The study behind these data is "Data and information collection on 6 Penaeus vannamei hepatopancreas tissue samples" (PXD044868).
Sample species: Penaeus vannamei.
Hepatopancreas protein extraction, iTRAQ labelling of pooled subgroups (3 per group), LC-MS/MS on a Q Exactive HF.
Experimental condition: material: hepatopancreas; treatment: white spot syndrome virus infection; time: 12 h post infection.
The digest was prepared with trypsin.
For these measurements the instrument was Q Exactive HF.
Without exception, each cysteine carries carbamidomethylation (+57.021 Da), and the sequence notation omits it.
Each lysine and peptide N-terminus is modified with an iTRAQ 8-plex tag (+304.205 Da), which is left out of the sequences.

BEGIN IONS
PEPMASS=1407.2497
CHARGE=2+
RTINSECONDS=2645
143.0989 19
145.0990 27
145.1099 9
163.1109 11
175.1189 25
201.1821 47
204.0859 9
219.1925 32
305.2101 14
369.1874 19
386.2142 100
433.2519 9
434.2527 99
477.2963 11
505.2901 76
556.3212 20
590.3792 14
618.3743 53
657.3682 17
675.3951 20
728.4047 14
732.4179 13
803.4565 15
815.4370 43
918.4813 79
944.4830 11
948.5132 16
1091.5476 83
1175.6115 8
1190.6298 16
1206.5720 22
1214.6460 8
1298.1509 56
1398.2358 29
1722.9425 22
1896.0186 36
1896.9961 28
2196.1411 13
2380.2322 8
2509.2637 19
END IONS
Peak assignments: [(175.1189, "y1"), (305.2101, "intact tag"), (369.1874, "y3-NH3"), (386.2142, "y3"), (434.2527, "b1"), (477.2963, "a2"), (505.2901, "b2"), (556.3212, "y5"), (590.3792, "a3"), (618.3743, "b3"), (657.3682, "y6"), (675.3951, "b4"), (728.4047, "y7"), (732.4179, "b5"), (803.4565, "b6"), (815.4370, "y8"), (918.4813, "b7"), (944.4830, "y9"), (948.5132, "y15^2+"), (1091.5476, "y10"), (1175.6115, "b10"), (1190.6298, "y21^2+"), (1206.5720, "y11"), (1214.6460, "b19^2+"), (1398.2358, "precursor-H2O^2+"), (1722.9425, "b12"), (1896.0186, "y15"), (2196.1411, "y19"), (2380.2322, "y21")]
Call: EALGGADSGLKDFESATGIPNR - 0.99
Formula: C107[13C]14H197N33[15N]2O41
Theoretical neutral mass: 2812.4817 Da
Error: +1.1 ppm